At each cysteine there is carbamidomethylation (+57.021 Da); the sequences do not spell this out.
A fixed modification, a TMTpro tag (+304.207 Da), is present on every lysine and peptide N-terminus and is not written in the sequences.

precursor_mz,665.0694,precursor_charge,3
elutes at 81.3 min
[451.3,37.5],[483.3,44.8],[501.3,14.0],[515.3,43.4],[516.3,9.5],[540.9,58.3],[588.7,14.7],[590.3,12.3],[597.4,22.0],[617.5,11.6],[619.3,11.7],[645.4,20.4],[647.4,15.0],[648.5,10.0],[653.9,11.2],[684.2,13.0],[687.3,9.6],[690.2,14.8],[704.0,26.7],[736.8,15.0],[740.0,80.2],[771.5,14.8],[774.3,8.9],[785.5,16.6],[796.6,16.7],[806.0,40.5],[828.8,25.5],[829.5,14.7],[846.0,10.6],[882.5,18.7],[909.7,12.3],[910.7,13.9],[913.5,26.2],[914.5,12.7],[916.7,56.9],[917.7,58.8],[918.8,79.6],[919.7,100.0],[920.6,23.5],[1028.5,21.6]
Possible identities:
  KIDDLIGDLVQR	99%
PTMs: only the fixed ones; Chemical formula: C76[13C]14H155N19[15N]4O26; Monoisotopic mass: 1992.1865 Da; Precursor error: -0.1 ppm; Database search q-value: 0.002; Taxon: Homo sapiens; Observed mass: 1992.186 Da
Ions assigned: {"b8++": 740.0, "b4++": 540.9, "b3++": 483.3, "y4": 515.3, "y8": 913.5, "b5++": 597.4, "y9": 1028.5, "b9++": 796.6, "y8 M+1": 914.5, "b6++": 653.9, "b10++": 846.0, "y6": 687.3, "y4 M+1": 516.3}

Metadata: Sample origin: Homo sapiens. The sample: material: retina (macular punch inferior to fovea); mixed in multiplex: post-mortem interval 12 h and 18 h, 7 donors; fraction: high pH fraction 31% acetonitrile. Digestion protease: trypsin. Spectra from Orbitrap Eclipse, fragmentation method CID. Fragment m/z values are accurate only to about 0.5.